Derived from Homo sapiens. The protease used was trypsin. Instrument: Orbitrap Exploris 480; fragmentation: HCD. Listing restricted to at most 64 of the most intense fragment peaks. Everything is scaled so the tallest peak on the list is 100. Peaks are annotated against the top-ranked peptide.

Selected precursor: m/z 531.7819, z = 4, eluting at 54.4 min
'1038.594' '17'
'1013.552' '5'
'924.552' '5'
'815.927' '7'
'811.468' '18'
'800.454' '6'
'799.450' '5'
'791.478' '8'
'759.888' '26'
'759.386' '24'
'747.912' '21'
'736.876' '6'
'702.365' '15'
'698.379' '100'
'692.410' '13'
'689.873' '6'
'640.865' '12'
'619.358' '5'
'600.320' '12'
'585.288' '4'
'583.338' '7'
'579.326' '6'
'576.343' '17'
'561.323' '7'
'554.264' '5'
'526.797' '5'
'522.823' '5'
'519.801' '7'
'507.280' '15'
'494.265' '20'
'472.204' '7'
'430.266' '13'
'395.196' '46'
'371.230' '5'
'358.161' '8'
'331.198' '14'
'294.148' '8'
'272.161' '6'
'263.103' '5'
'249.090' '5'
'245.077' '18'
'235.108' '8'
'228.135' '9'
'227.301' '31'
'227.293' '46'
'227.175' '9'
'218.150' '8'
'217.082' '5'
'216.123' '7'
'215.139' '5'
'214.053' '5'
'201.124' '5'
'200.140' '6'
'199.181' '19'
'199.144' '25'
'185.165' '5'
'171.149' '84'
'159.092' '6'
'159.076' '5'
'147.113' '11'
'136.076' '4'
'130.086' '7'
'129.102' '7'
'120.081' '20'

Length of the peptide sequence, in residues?
A total of 18 residues.

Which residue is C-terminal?
That is lysine (K).

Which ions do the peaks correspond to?
mz,ion
395.196,y3
759.888,b13^2+ M+1
759.386,b13^2+
494.265,y4
120.081,F immonium
199.181,a2
702.365,b12^2+
507.280,b9^2+
331.198,y3-CH4SO
430.266,y4-CH4SO
600.320,b10^2+
147.113,y1
227.175,b2
294.148,y2
129.102,y1-H2O
815.927,b14^2+
130.086,y1-NH3
159.092,W immonium
1013.552,b9

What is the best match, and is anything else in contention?
IIAHELAHQWFGNLVTM[Oxidation]K, probability 99%
Likely interfering peptide: VVDELNLLHTELAK (3+, m/z 531.97): b2 199.144, y2 218.150, y5 561.323, y6 698.379, y7 811.468, y8 924.552, y9 1038.594